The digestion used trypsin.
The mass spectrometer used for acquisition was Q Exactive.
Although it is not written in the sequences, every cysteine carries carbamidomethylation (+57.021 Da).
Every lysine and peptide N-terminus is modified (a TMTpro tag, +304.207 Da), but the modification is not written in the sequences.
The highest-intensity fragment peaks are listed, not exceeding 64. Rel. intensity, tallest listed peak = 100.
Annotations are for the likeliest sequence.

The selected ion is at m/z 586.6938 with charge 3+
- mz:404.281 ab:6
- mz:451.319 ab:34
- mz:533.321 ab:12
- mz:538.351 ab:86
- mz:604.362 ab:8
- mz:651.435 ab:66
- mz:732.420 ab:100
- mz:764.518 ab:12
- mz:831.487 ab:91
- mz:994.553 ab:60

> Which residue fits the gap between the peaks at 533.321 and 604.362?
The gap is 71.041, which matches alanine (A), residue mass 71.037.

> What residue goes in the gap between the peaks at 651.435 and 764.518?
It works out to 113.083, which fits leucine or isoleucine (L/I) (residue mass 113.084).

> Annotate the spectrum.
b1 (404.281) | y1 (451.319) | b2 (533.321) | y2 (538.351) | b3 (604.362) | y3 (651.435) | b4 (732.420) | y4 (764.518) | b5 (831.487) | b6 (994.553)

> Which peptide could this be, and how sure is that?
VEAQVYILSK
How sure: almost certain, 99%
Other possibilities: none found